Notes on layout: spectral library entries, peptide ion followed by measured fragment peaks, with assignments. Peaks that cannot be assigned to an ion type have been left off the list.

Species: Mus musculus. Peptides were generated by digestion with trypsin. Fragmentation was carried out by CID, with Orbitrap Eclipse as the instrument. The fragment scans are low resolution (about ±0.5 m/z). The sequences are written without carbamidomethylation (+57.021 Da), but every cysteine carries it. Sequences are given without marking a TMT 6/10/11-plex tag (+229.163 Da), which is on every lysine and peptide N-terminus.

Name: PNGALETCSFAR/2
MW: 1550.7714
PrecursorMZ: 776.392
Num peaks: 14
376.31 9 y3-NH3
498.23 4 b3
541.36 5 a4
569.28 9 b4
682.38 10 b5
741.30 27 y6
767.47 100 precursor-H2O++
811.36 25 b6
870.36 5 y7
912.33 8 b7
983.27 9 y8
1111.46 6 y10
1159.40 6 b9
1225.43 4 y11
Confidence: 99%